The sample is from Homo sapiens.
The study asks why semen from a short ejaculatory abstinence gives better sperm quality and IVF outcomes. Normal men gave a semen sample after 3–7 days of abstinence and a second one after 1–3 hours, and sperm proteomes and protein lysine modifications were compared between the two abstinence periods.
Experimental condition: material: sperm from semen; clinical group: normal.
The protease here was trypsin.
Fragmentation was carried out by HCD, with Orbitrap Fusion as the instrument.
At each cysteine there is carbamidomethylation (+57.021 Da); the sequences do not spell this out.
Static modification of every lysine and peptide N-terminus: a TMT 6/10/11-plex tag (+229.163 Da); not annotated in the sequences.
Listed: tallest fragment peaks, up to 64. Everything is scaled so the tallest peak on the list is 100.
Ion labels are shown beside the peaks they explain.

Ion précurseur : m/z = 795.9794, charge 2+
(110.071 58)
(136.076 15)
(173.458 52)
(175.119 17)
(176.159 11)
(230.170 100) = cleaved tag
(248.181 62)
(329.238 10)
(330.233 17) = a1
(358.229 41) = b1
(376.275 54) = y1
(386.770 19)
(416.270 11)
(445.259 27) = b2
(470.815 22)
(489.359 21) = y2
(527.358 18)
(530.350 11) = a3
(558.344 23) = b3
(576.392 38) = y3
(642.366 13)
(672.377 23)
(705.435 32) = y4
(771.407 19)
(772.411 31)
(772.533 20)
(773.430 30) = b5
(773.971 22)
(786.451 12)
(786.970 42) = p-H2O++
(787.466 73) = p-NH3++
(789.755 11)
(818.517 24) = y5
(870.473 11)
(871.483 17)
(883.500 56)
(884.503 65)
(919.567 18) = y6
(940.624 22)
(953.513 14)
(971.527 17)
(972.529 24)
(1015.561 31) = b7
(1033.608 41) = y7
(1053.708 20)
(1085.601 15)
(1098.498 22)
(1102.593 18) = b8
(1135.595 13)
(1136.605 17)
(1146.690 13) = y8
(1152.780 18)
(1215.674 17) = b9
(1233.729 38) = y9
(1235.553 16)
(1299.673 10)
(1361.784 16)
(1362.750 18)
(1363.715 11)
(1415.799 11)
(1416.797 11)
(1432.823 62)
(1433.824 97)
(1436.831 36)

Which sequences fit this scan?
QSINTIESLK
Match confidence: near certain, 99%
Probably mixed in: VSPEEVTIYNHPGIQAELR, charge 3, m/z 794.43; its peaks: 175.119 y1 | 416.270 b2 | 642.366 b4 | 771.407 b5 | 786.451 y7 | 870.473 b6 | 883.500 y8 | 971.527 b7